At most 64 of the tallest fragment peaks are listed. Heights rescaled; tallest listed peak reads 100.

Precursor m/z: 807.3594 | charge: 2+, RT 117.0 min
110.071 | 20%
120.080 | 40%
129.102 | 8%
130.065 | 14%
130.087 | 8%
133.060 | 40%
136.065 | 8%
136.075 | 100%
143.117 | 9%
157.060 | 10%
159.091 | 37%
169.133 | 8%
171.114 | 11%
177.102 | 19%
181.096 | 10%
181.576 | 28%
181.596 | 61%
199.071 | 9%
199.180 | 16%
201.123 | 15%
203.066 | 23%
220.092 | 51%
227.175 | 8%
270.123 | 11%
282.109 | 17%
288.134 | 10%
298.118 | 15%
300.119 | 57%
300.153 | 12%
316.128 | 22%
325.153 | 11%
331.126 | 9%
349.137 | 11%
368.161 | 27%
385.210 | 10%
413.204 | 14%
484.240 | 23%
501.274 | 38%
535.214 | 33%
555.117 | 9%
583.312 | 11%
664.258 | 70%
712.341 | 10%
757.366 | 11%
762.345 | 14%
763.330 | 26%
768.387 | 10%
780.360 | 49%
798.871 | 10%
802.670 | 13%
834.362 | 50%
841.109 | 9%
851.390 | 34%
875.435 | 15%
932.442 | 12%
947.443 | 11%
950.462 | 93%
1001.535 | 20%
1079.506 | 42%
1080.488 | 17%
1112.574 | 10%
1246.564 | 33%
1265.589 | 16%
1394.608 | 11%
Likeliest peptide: GFYPSDIAVEWESN
Estimated confidence: very strong, 99%
Formula: C74H100N16O25; Explained intensity: 71%; Order taken from the database: G1-Y3, P4-D6
Identified fragments:
110.071 | 20% [unknown]
120.080 | 40% [F immonium]
129.102 | 8% [unknown]
130.065 | 14% [unknown]
130.087 | 8% [unknown]
133.060 | 40% [y(1)]
136.065 | 8% [unknown]
136.075 | 100% [Y immonium]
143.117 | 9% [int(AV-CO)]
157.060 | 10% [unknown]
159.091 | 37% [W immonium]
169.133 | 8% [unknown]
171.114 | 11% [int(AV)]
177.102 | 19% [a(2)]
181.096 | 10% [unknown]
181.576 | 28% [unknown]
181.596 | 61% [unknown]
199.071 | 9% [unknown]
199.180 | 16% [unknown]
201.123 | 15% [unknown]
203.066 | 23% [y(2)-NH3]
220.092 | 51% [y(2)]
227.175 | 8% [unknown]
270.123 | 11% [unknown]
282.109 | 17% [int(PSD-H2O)]
288.134 | 10% [int(EW-CO)]
298.118 | 15% [int(EW-H2O)]
300.119 | 57% [int(PSD)]
300.153 | 12% [int(DIA)]
316.128 | 22% [int(EW)]
325.153 | 11% [unknown]
331.126 | 9% [y(3)-H2O]
349.137 | 11% [y(3)]
368.161 | 27% [b(3)]
385.210 | 10% [unknown]
413.204 | 14% [int(PSDI)]
484.240 | 23% [int(PSDIA)]
501.274 | 38% [unknown]
535.214 | 33% [y(4)]
555.117 | 9% [unknown]
583.312 | 11% [int(PSDIAV)]
664.258 | 70% [y(5)]
712.341 | 10% [unknown]
757.366 | 11% [unknown]
762.345 | 14% [b(7)-H2O]
763.330 | 26% [y(6)]
768.387 | 10% [unknown]
780.360 | 49% [b(7)]
798.871 | 10% [unknown]
802.670 | 13% [unknown]
834.362 | 50% [y(7)]
841.109 | 9% [unknown]
851.390 | 34% [b(8)]
875.435 | 15% [unknown]
932.442 | 12% [b(9)-H2O]
947.443 | 11% [y(8)]
950.462 | 93% [b(9)]
1001.535 | 20% [unknown]
1079.506 | 42% [b(10)]
1080.488 | 17% [unknown]
1112.574 | 10% [unknown]
1246.564 | 33% [y(11)]
1265.589 | 16% [b(11)]
1394.608 | 11% [b(12)]

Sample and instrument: organism=Homo sapiens. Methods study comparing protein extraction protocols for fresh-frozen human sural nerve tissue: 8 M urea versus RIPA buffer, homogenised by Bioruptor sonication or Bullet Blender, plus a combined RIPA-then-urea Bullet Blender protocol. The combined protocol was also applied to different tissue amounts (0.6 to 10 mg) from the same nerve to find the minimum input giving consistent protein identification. The sample: material: sural nerve tissue, fresh frozen; extract: RIPA buffer, Bullet Blender. Proteins were proteolysed with trypsin. The instrument was Orbitrap Eclipse, and the fragmentation method was HCD.